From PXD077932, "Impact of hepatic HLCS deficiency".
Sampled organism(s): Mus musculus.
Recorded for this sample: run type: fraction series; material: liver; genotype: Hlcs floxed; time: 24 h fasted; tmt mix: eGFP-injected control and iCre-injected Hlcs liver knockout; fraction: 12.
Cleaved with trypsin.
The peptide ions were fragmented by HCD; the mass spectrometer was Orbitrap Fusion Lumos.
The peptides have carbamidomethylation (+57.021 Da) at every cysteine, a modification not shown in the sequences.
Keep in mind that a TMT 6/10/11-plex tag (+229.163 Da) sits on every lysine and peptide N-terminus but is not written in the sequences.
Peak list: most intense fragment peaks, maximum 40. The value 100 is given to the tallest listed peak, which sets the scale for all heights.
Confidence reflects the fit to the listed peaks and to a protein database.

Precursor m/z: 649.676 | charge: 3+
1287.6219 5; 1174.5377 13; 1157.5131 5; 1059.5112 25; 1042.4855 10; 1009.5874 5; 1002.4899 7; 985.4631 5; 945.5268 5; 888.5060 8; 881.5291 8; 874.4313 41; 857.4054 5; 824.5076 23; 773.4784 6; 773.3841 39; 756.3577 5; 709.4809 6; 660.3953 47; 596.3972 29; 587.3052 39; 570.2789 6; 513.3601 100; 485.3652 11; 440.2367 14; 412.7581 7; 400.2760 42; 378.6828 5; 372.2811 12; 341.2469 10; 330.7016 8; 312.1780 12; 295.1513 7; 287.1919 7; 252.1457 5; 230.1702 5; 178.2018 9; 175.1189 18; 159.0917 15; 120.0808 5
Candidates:
* GLLM(ox)LDGQTWFQHR (prob. 0.99)
Mods: oxidation on M4
Matched intensity: 94%
Bonds covered: 13 of 13
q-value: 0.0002
Protein: Cytochrome P450 4A12A (Cyp4a12a, Q91WL5)
Protein positions: 128-141
Protein's organism: Mus musculus
Order not fixed by the main ion series: none
Peak labels: 175.1189 y1, 312.1780 y2, 440.2367 y3, 587.3052 y4, 773.3841 y5, 874.4313 y6, 1002.4899 y7, 1059.5112 y8, 1174.5377 y9, 1287.6219 y10, 287.1919 b1, 400.2760 b2, 513.3601 b3, 660.3953 b4, 773.4784 b5, 888.5060 b6, 945.5268 b7, 295.1513 y2-NH3, 570.2789 y4-NH3, 756.3577 y5-NH3, 378.6828 y5-NH3++, 857.4054 y6-NH3, 985.4631 y7-NH3, 1042.4855 y8-NH3, 1157.5131 y9-NH3, 596.3972 b4-CH4SO, 709.4809 b5-CH4SO, 824.5076 b6-CH4SO, 881.5291 b7-CH4SO, 1009.5874 b8-CH4SO, 372.2811 a2, 485.3652 a3, 120.0808 immonium F, 159.0917 immonium W, 230.1702 tag ion